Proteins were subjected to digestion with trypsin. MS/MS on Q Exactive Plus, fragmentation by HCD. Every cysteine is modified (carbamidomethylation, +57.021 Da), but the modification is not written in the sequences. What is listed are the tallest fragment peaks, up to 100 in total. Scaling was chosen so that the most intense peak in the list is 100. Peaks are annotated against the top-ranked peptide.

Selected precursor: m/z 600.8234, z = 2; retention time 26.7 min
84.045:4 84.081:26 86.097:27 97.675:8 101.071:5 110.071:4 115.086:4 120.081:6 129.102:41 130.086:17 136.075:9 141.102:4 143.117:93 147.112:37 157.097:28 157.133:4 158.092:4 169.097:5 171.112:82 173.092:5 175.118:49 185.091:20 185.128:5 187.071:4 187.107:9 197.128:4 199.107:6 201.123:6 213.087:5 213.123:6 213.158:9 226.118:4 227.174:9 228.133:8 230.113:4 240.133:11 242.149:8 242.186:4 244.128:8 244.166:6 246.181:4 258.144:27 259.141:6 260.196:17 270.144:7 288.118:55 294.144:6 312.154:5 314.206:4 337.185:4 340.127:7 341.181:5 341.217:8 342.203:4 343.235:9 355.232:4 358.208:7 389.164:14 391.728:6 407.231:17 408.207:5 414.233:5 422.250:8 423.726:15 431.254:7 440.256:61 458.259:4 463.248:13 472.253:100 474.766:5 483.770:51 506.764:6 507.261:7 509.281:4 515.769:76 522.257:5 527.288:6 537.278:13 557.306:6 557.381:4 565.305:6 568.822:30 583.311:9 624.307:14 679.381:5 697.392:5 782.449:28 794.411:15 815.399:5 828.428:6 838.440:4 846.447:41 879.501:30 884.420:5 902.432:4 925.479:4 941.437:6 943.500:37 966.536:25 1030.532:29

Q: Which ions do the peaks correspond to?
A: 147.112 -> y1 +K | 260.196 -> y2 +L | 407.231 -> y3 +M[Oxidation] | 522.257 -> y4 +N[Deamidated] | 846.447 -> y7 +PAR | 423.726 -> y7^2 | 943.500 -> y8 +P | 472.253 -> y8^2 | 1030.532 -> y9 +S | 515.769 -> y9^2 | 565.305 -> y10^2 +V | 171.112 -> b2 +AV | 258.144 -> b3 +S | 679.381 -> b7 | 794.411 -> b8 +N[Deamidated] | 129.102 -> y1-18 | 130.086 -> y1-17 | 242.186 -> y2-18 | 343.235 -> y3-64 | 458.259 -> y4-64 | 782.449 -> y7-64 | 391.728 -> y7-64^2 | 879.501 -> y8-64 | 440.256 -> y8-64^2 | 966.536 -> y9-64 | 483.770 -> y9-64^2 | 506.764 -> y9-18^2 | 507.261 -> y9-17^2 | 240.133 -> b3-18 | 337.185 -> b4-18 | 143.117 -> a2 | 568.822 -> prec-64^2 | 141.102 -> int. PA-28 | 157.097 -> int. SP-28 | 169.097 -> int. PA | 185.091 -> int. SP | 187.107 -> int. VS | 422.250 -> int. PPAR | 537.278 -> int. PPARN[Deamidated] | 84.081 -> imm. K-17 | 86.097 -> imm. L/I

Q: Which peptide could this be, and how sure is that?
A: AVSPPARN[Deamidated]M[Oxidation]LK - 0.99

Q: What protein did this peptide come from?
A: Cysteine-rich secretory protein 3 (CRISP3, P54108), residues 52 to 62.

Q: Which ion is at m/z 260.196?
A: m/z 260.196 is identified as y2, representing the last 2 residues (LK), charge 1+.

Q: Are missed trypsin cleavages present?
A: 1; cleavage was missed after R7.

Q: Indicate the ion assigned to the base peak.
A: Ion y8^2 is the peak at m/z 472.253: the last 8 residues (PPARNMLK), charge 2+.